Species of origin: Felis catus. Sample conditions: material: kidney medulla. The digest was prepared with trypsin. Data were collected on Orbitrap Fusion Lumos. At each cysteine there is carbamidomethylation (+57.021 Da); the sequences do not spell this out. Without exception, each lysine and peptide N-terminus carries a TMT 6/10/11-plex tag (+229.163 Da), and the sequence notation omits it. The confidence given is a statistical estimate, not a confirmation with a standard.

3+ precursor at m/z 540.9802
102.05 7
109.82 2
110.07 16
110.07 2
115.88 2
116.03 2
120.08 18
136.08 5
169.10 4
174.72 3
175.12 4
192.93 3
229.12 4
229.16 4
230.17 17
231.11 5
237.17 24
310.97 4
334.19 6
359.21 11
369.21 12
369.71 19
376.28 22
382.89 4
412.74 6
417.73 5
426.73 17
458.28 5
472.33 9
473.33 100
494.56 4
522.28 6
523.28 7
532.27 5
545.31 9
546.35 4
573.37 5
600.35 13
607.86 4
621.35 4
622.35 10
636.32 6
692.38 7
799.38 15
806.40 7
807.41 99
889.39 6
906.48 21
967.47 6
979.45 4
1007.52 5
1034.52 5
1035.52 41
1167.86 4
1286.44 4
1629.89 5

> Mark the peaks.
{"376.28": "y1 +K", "473.33": "y2 +P", "237.17": "y2++", "359.21": "b1 +E", "458.28": "b2 +V", "545.31": "b3 +S", "692.38": "b4 +F", "807.41": "b5 +D", "906.48": "b6 +V", "1035.52": "b7 +E", "1007.52": "a7", "229.12": "internal VE", "102.05": "imm. E", "120.08": "imm. F", "230.17": "cleaved tag"}

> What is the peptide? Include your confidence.
EVSFDVELPK
Probability: 99%